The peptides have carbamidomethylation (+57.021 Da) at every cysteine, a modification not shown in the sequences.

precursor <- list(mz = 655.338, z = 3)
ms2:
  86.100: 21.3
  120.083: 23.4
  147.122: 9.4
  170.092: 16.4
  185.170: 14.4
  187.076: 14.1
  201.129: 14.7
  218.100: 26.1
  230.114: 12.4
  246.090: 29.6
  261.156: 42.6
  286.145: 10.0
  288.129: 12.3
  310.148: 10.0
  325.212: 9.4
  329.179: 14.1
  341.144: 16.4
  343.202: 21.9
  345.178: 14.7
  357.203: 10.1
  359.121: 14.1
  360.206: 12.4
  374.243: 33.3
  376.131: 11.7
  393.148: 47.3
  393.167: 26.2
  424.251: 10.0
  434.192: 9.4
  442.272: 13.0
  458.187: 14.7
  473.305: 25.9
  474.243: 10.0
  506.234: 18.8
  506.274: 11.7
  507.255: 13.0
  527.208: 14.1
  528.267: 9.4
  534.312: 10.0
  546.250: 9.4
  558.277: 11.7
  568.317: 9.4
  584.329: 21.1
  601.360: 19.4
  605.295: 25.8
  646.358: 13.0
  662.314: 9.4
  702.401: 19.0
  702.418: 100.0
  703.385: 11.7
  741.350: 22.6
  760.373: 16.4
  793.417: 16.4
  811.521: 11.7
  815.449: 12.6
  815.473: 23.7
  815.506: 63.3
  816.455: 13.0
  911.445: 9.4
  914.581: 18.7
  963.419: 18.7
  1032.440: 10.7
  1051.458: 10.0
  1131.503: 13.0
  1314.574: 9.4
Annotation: 261.16 y2 +NK | 374.24 y3 +L | 473.31 y4 +V | 601.36 y5 +Q | 702.42 y6 +T | 815.51 y7 +I | 914.58 y8 +V | 246.09 b2 +NM | 393.17 b3 +F | 506.23 b4 +L | 963.42 b9 | 584.33 y5-17 | 343.20 y6-17(2+) | 376.13 b3-17 | 1032.44 b10-18 | 1131.50 b11-18 | 230.11 TQ internal | 359.12 GEGD internal | 120.08 imm. F
Call: NMFLVGEGDSVITQVLNK
Est. probability: 99%
Next best: none close
Modified residues: none | Share of listed intensity explained: 45% | Backbone bonds with an ion: 11 of 17 | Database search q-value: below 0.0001 | Protein match: PC4 and SFRS1-interacting protein (PSIP1, O75475) | Residues: 425-442 | Order not fixed by the main ion series: N1-M2, V5-D9, N17-K18

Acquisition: The sample is from Homo sapiens. One-shot shotgun proteome profiling of a human induced pluripotent stem cell line without prefractionation, using a long monolithic silica C18 capillary column and a long gradient. Measurements were made in triplicate to build a customised protein database. The sample: strain: 201B7 induced pluripotent stem cell line (passage 32); material: cell lysate tryptic digest. Digestion: trypsin. Instrument | TripleTOF 5600.